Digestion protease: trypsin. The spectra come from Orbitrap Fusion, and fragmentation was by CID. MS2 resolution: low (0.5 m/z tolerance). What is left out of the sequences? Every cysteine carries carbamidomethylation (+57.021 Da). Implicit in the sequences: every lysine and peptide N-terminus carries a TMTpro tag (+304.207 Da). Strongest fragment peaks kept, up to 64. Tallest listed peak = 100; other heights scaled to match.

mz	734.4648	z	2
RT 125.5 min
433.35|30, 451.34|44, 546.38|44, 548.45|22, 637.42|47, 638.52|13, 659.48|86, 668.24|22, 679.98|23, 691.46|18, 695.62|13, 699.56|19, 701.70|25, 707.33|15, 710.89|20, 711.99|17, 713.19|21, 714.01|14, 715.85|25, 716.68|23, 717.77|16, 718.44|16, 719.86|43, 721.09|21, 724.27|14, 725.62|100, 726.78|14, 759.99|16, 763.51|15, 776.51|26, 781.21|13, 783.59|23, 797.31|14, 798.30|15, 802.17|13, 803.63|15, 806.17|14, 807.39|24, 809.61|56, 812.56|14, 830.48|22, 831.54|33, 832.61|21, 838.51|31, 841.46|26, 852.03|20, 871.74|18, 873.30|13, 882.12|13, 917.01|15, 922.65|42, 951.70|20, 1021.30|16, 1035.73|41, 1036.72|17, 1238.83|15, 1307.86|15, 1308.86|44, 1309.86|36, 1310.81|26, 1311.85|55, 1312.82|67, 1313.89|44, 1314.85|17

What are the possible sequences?
1. QLLATWK - high

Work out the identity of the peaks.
{"y1": 451.34, "y2": 637.42, "y4": 809.61, "y5": 922.65, "y6": 1035.73, "b1": 433.35, "b2": 546.38, "b3": 659.48, "b5": 831.54, "prec-H2O 2+": 725.62, "y2 iso1": 638.52, "b5 iso1": 832.61, "y6 iso1": 1036.72}

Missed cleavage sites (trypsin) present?
Zero missed sites.

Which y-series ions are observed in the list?
y1, y2, y4, y5 and y6.

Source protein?
PAX-interacting protein 1 (PAXIP1, Q6ZW49), residues 624 to 630.